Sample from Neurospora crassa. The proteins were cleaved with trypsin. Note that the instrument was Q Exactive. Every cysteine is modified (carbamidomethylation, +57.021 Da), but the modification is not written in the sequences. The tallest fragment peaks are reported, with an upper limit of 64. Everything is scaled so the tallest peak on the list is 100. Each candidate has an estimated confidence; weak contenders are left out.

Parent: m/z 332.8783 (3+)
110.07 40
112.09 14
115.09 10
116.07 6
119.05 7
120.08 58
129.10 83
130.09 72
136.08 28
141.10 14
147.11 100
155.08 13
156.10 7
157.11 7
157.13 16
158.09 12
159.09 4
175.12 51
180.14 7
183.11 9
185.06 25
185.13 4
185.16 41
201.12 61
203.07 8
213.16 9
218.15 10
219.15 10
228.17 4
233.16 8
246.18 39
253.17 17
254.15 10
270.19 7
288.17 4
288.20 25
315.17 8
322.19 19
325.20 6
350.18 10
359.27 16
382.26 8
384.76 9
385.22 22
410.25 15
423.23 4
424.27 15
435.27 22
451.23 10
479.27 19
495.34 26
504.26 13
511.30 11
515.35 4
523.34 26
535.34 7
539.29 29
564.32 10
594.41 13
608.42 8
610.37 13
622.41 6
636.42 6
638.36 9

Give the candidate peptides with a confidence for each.
* DLRPGVIVK: 99%

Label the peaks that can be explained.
{"112.09": "immonium R-17", "129.10": "y1-18", "130.09": "y1-17", "147.11": "y1", "180.14": "y3(2+)", "201.12": "a2", "228.17": "y2-18", "246.18": "y2", "254.15": "int(PGV)", "359.27": "y3", "384.76": "y7(2+)", "385.22": "b3", "410.25": "int(RPGV)", "424.27": "int(LRPG)", "511.30": "a5", "515.35": "y5", "539.29": "b5", "610.37": "a6", "638.36": "b6"}

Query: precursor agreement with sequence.
The m/z should be 332.8782 in theory, so the error is +0.3 ppm.